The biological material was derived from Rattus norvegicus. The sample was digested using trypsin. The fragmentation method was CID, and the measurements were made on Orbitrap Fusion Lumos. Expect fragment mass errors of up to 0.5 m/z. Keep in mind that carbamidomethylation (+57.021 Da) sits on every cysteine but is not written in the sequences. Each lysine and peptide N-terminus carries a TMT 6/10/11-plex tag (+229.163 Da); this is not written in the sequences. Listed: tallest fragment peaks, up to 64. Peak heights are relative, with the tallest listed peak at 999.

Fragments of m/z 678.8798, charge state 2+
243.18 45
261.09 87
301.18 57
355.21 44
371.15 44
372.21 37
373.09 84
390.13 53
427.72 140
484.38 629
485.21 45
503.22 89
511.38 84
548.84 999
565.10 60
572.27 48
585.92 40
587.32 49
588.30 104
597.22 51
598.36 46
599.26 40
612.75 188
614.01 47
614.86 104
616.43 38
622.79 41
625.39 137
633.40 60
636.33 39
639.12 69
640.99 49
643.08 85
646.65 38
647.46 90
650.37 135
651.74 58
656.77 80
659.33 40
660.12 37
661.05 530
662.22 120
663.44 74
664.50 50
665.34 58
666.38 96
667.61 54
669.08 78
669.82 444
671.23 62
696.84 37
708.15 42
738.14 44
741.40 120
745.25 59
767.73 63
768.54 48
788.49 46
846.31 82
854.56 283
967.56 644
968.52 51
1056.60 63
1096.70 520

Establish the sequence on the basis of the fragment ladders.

Charge 2+ and m/z 678.8798 put the neutral mass of the precursor at 1355.745 Da.

y-ion series, C-terminus onward, starting at 19.018 (water plus a proton):
y2 261.09: +242.07 = a mass that would fit E + L/I, or N + Q
y3 390.13: +129.04 = E
y4 503.22: +113.09 = L/I
y5 616.43: +113.21 = L/I
y6 745.25: +128.82 = E
y7 846.31: +101.06 = T
y9 1056.60: +210.29 = a mass that would fit L/I + P
Difference between MH+ and the last y ion: 300.15 = A with the terminal +229.16

b ladder, starting at 1.007 for a proton, read from the N-terminus:
b1 301.18: +300.17 = A with the terminal +229.16
b3 511.38: +210.20 = a mass that would fit L/I + P
b5 741.40: +230.02 = a mass that would fit D + D, or E + T, or M + V
b6 854.56: +113.16 = L/I
b7 967.56: +113.00 = L/I
b8 1096.70: +129.14 = E
Last b ion to MH+ minus water: 242.04 = a mass that would fit E + L/I, or N + Q

These singly charged ions give only part of the sequence: A<210.20>TELLE<242.07>. Leu and Ile weigh the same, so both are written L.

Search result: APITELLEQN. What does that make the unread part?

210.20 Da is PI, whose residues add up to 210.137.
242.07 Da is QN, whose residues add up to 242.102.
Calculated mass 1355.750 Da; observed 1355.745 Da.

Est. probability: 0.99
Fragment ions:
967.56 → b7
1096.70 → b8
669.82 → p-H2O++
854.56 → b6
741.40 → b5
503.22 → y4
261.09 → y2
511.38 → b3
373.09 → y3-NH3
846.31 → y7
1056.60 → y9
745.25 → y6
301.18 → b1
390.13 → y3
968.52 → b7 isotope
243.18 → y2-H2O
616.43 → y5